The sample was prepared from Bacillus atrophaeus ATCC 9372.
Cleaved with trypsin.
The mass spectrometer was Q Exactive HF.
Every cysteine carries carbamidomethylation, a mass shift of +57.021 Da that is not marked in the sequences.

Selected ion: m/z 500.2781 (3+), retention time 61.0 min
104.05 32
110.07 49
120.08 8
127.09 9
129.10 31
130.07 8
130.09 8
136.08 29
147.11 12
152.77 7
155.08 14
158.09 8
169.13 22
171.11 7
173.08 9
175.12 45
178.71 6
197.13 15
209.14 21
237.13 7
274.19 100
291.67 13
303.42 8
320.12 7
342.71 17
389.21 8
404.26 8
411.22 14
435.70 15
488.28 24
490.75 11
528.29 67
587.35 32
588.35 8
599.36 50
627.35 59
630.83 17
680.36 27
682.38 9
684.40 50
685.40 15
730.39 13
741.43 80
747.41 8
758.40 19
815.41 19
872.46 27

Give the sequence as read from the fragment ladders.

The neutral mass is 1497.812 Da for the 3+ precursor at m/z 500.2781.

Series: y; read from: C-terminus; start: water plus a proton (19.018):
y1 175.12: +156.10 = R
y2 274.19: +99.07 = V
y3 389.21: +115.02 = D
y4 488.28: +99.07 = V
y5 587.35: +99.07 = V
y6 684.40: +97.05 = P
y7 741.43: +57.03 = G
y8 872.46: +131.03 = M
Delta mass, final y ion to intact peptide (MH+): 626.36 = an unread stretch

Starting from a proton (1.007), the b series reads from the N-terminus:
b? 528.29: +527.28 = an unread stretch
b? 627.35: +99.06 = V
b? 758.40: +131.05 = M
b? 815.41: +57.01 = G

That gives <gap 527.28>VMGPVVDVR; these steps do not settle the rest.

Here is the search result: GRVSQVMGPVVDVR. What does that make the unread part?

GRVSQ weighs 527.282, for the gap of 527.28.
The whole peptide comes to 1497.809 Da, against 1497.812 measured.

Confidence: 99%
Fragment assignments: 104.05 = Imm-M | 127.09 = internal GP-CO | 155.08 = internal GP | 158.09 = y1-NH3 | 169.13 = internal PV-CO | 175.12 = y1 | 197.13 = internal PV | 274.19 = y2 | 342.71 = y6(2+) | 389.21 = y3 | 488.28 = y4 | 528.29 = b5 | 587.35 = y5 | 599.36 = a6 | 627.35 = b6 | 684.40 = y6 | 741.43 = y7 | 758.40 = b7 | 815.41 = b8 | 872.46 = y8